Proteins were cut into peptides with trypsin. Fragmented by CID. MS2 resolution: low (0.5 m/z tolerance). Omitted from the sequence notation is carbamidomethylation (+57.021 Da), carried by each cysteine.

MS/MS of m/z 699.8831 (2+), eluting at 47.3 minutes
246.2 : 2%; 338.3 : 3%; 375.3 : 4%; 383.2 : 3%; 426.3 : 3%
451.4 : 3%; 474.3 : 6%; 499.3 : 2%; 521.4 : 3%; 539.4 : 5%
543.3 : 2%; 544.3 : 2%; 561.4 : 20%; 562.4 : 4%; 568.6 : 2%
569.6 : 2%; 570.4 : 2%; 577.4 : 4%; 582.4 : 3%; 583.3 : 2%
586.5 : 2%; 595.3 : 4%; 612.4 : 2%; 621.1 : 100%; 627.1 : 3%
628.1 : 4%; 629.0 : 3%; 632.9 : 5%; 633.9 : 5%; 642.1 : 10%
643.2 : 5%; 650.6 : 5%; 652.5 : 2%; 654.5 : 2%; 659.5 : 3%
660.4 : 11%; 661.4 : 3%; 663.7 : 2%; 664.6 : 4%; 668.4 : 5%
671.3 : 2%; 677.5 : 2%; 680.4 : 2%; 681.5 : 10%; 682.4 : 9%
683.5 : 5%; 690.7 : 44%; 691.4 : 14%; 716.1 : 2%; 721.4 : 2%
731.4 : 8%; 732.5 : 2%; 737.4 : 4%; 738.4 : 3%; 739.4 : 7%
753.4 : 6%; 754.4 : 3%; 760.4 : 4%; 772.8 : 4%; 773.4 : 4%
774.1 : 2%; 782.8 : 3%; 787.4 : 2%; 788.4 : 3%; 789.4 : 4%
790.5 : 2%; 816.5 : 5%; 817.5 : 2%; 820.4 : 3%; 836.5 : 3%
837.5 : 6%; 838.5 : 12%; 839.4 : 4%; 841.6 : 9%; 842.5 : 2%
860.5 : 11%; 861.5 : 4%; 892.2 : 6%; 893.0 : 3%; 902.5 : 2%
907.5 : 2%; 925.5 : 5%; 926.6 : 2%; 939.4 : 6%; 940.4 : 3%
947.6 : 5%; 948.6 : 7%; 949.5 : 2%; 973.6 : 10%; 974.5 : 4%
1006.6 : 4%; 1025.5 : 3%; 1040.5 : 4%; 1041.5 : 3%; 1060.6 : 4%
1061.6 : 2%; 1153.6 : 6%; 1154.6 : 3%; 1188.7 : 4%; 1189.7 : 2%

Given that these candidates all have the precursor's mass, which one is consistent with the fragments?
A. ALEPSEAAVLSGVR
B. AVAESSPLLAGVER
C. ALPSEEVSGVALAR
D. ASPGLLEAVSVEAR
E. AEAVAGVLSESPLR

D; ASPGLLEAVSVEAR. The b and y ion matches total 5 for A, 3 for B, 8 for C, 17 for D and 2 for E.

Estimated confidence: high
Peak identities:
* 246.2 = y2
* 375.3 = y3
* 426.3 = b5
* 474.3 = y4
* 539.4 = b6
* 543.3 = y5-H2O
* 561.4 = y5
* 562.4 = y5 M+1
* 621.1 = y12²⁺
* 660.4 = y6
* 661.4 = y6 M+1
* 668.4 = b7
* 690.7 = p-H2O²⁺
* 721.4 = b8-H2O
* 731.4 = y7
* 732.5 = y7 M+1
* 739.4 = b8
* 820.4 = b9-H2O
* 838.5 = b9
* 839.4 = b9 M+1
* 860.5 = y8
* 861.5 = y8 M+1
* 907.5 = b10-H2O
* 925.5 = b10
* 926.6 = b10 M+1
* 973.6 = y9
* 974.5 = y9 M+1
* 1006.6 = b11-H2O
* 1153.6 = b12
* 1154.6 = b12 M+1